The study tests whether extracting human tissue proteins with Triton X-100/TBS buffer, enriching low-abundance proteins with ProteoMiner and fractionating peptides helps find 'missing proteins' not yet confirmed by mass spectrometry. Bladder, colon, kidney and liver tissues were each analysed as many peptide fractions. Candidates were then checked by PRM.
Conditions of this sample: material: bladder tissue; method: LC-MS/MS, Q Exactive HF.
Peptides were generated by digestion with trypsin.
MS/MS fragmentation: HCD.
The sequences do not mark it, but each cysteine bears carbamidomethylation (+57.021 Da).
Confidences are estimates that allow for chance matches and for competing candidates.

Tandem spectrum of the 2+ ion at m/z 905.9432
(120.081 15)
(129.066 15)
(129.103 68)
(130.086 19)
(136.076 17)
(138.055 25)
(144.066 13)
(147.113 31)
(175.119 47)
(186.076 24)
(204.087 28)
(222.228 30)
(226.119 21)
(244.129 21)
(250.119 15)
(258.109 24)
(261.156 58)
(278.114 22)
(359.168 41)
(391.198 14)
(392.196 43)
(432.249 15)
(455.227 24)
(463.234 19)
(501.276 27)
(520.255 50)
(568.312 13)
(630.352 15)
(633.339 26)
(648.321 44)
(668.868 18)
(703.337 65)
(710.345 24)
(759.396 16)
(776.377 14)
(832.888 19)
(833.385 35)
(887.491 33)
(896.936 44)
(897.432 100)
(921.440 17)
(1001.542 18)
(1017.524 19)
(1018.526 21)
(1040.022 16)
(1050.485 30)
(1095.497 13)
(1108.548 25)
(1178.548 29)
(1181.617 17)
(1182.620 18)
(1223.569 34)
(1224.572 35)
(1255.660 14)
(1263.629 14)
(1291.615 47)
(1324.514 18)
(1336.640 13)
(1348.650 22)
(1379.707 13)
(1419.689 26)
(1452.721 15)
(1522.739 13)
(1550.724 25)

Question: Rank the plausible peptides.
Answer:
  RSDKTDFAEQLGAMNK | 98%

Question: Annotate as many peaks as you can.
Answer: F immonium 120.081; internal GA 129.066; y1-H2O 129.103; y1-NH3 130.086; y1 147.113; y2-NH3 244.129; internal EQ 258.109; y2 261.156; b3 359.168; y3 392.196; y4 463.234; y5 520.255; y6 633.339; b6 703.337; b13²⁺ 710.345; b15²⁺ 832.888; b7-NH3 833.385; p-H2O²⁺ 896.936; p-NH3²⁺ 897.432; b8 921.440; b9 1050.485; y10 1108.548; b10 1178.548; y11 1223.569; y11 13C 1224.572; b12 1348.650; b13 1419.689; y13 1452.721; a14 1522.739; b14 1550.724

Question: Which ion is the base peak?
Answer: m/z 897.432 is p-NH3²⁺: the whole peptide after loss of ammonia.

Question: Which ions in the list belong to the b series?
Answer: b3, b6, b8, b9, b10, b12, b13, b14 and b15.